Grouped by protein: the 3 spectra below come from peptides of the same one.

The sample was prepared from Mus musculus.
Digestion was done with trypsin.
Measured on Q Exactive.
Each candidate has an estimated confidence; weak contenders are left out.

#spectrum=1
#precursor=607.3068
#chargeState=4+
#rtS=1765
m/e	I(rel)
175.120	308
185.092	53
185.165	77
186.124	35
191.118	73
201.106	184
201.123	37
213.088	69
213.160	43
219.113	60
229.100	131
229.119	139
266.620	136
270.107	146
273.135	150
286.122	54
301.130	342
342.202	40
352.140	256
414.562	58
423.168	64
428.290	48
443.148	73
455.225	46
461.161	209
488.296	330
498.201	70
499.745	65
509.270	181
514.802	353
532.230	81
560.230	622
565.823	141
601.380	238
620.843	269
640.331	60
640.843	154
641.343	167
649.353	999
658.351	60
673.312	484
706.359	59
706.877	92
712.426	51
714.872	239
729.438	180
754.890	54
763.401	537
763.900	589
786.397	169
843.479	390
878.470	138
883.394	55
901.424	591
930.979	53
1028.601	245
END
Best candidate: HYC[Carbamidomethyl]VILDPMGPDGKNQLGQKR, probability 99%
Peak labels: y1 = 175.120 | internal DP-CO = 185.092 | internal VI-CO = 185.165 | internal GK = 186.124 | internal PM-CO = 201.106 | internal LD-CO = 201.123 | internal DP = 213.088 | internal VI = 213.160 | internal PM = 229.100 | internal LD = 229.119 | internal GPD = 270.107 | a2 = 273.135 | internal PMG = 286.122 | b2 = 301.130 | internal ILD = 342.202 | internal YC[Carbamidomethyl]V = 423.168 | b3-H2O = 443.148 | b3 = 461.161 | y4 = 488.296 | internal PMGPD = 498.201 | b8++ = 499.745 | y14+++ = 509.270 | y9++ = 514.802 | b4 = 560.230 | y5 = 601.380 | y11++ = 620.843 | y12-NH3++ = 640.843 | y12-NH3++ isotope = 641.343 | y12++ = 649.353 | b5 = 673.312 | y13-NH3++ = 706.359 | y13++ = 714.872 | y6 = 729.438 | y14-NH3++ = 754.890 | y14++ = 763.401 | y14++ isotope = 763.900 | b6 = 786.397 | y7 = 843.479 | b7 = 901.424 | y9 = 1028.601

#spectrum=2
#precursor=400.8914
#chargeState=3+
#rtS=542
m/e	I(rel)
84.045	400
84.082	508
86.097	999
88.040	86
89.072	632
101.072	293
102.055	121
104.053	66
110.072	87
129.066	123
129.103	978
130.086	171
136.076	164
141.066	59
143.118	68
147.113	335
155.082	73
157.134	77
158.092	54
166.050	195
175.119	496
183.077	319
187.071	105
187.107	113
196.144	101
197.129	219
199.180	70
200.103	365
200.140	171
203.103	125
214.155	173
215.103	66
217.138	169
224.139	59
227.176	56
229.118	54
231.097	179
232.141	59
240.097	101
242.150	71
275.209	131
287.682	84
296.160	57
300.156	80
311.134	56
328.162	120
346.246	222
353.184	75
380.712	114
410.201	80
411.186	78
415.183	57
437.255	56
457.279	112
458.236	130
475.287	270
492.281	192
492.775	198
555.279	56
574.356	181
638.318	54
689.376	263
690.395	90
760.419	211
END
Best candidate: AQQLADVEAKK, probability 99%
Peak labels: imm E-H2O = 84.045 | imm K-NH3 = 84.082 | imm L/I = 86.097 | imm D = 88.040 | imm Q = 101.072 | imm E = 102.055 | y1-H2O = 129.103 | y1-NH3 = 130.086 | y1 = 147.113 | b2-NH3 = 183.077 | b2 = 200.103 | y2 = 275.209 | y5++ = 287.682 | internal LAD = 300.156 | b3-NH3 = 311.134 | b3 = 328.162 | y3 = 346.246 | y7++ = 380.712 | internal ADVE = 415.183 | y8++ = 437.255 | y4-H2O = 457.279 | y4 = 475.287 | y9-H2O++ = 492.281 | y9-NH3++ = 492.775 | y5 = 574.356 | y6 = 689.376 | y7 = 760.419

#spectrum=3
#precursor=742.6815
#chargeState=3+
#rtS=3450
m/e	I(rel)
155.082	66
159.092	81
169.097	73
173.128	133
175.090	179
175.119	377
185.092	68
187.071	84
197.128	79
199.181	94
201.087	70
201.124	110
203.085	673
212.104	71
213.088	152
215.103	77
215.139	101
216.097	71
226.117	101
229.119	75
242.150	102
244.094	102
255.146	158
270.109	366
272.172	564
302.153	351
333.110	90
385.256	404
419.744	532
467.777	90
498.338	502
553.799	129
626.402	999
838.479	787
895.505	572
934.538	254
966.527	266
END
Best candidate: MAVFGFEM[Oxidation]SEDAGPDGALLPR, probability 99%
Peak labels: internal GP = 155.082 | a2 = 175.090 | y1 = 175.119 | internal PD-CO = 185.092 | internal DA = 187.071 | b2 = 203.085 | internal PD = 213.088 | internal AGP = 226.117 | internal GAL = 242.150 | internal DAG = 244.094 | y2-NH3 = 255.146 | internal GPD = 270.109 | y2 = 272.172 | b3 = 302.153 | y3 = 385.256 | y8++ = 419.744 | y4 = 498.338 | y6 = 626.402 | y8 = 838.479 | y9 = 895.505

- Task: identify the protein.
  Major vault protein (Mvp, Q9EQK5).

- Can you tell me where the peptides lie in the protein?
  HYCVILDPMGPDGKNQLGQKR (280-300), MAVFGFEMSEDAGPDGALLPR (601-621), AQQLADVEAKK (784-794).

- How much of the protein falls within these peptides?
  A total of 53 of 861 residues (6%).